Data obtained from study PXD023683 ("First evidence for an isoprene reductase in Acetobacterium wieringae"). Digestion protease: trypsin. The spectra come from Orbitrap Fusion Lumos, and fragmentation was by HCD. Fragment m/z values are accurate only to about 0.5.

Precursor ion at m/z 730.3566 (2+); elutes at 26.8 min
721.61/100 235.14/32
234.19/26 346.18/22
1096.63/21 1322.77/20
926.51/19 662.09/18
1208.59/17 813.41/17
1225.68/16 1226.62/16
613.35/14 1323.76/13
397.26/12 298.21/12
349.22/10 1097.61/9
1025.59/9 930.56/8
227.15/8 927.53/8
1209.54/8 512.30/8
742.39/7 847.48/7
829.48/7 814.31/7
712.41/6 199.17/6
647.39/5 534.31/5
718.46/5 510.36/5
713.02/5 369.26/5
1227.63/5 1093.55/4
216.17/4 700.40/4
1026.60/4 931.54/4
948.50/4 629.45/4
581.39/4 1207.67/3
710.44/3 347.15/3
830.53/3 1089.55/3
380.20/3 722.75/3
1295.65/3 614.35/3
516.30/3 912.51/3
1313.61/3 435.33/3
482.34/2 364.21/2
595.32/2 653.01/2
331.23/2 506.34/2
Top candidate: HPEAVIAETYDSK (prob. 99%)
Mass error: -0.3 ppm | Intensity explained: 81% | Cleavages seen: 12 of 12 | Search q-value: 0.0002 | Observed mass: 1458.699 Da
Ion assignments: y2 at 234.19, y3 at 349.22, y4 at 512.30, y5 at 613.35, y6 at 742.39, y7 at 813.41, y8 at 926.51, y9 at 1025.59, y10 at 1096.63, y11 at 1225.68, y12 at 1322.77, y12++ at 662.09, b2 at 235.14, b3 at 364.21, b4 at 435.33, b5 at 534.31, b6 at 647.39, b7 at 718.46, b8 at 847.48, b9 at 948.50, b12 at 1313.61, y2-H2O at 216.17, y3-H2O at 331.23, y5-H2O at 595.32, y11-H2O at 1207.67, b3-H2O at 346.18, b5-H2O at 516.30, b6-H2O at 629.45, b7-H2O at 700.40, b8-H2O at 829.48, b9-H2O at 930.56, b10-H2O at 1093.55, b12-H2O at 1295.65, a5 at 506.34, b11-H2O or y11-NH3 at 1208.59, precursor-H2O++ at 721.61, y5 13C at 614.35, y7 13C at 814.31, b8-H2O 13C at 830.53, y8 13C at 927.53, b9-H2O 13C at 931.54, y9 13C at 1026.60, y10 13C at 1097.61, y12 13C at 1323.76